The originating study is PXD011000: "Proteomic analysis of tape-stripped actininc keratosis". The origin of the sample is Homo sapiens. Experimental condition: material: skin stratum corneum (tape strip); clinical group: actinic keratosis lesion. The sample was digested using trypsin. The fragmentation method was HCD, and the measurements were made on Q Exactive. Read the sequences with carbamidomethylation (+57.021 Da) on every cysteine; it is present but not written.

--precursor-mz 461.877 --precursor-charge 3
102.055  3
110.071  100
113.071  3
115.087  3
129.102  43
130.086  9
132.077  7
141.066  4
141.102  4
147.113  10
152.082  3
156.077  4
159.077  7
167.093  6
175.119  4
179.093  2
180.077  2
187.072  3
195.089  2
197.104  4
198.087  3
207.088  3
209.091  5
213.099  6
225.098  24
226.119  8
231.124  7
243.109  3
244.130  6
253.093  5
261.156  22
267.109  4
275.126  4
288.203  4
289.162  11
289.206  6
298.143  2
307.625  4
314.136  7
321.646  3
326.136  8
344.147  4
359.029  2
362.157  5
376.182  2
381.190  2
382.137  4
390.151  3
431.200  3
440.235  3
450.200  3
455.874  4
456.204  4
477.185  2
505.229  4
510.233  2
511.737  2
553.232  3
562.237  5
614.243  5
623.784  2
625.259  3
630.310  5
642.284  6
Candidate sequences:
* HSHHDKHEDNK (0.99)
Modifications: none; Explained intensity: 69%; Bond coverage: 9 of 10; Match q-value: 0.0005; Protein match: Filaggrin (FLG, P20930); Residues: 104-114; Species: Homo sapiens; Observed mass: 1382.609 Da; Residues whose order the peaks leave open: H4-D5
Annotation:
* 102.06 = immonium E
* 110.07 = immonium H
* 129.10 = y1-H2O+
* 130.09 = y1-NH3+
* 147.11 = y1+
* 197.10 = a2+
* 207.09 = b2-H2O+
* 225.10 = b2+
* 244.13 = y2-NH3+
* 253.09 = internal-HD
* 261.16 = y2+
* 267.11 = internal-HE
* 275.13 = internal-HH
* 307.63 = b5++
* 321.65 = y5++
* 344.15 = b3-H2O+
* 362.16 = b3+
* 376.18 = y3+
* 381.19 = internal-HDK
* 382.14 = internal-HED
* 390.15 = internal-HHD
* 431.20 = b7-H2O++
* 455.87 = precursor-H2O+++
* 456.20 = precursor-NH3+++
* 477.19 = internal-SHHD
* 505.23 = y4+
* 510.23 = internal-DKHE
* 511.74 = y8++
* 553.23 = b9-H2O++
* 562.24 = b9++
* 614.24 = b5+
* 623.78 = y10++
* 625.26 = y5-NH3+
* 642.28 = y5+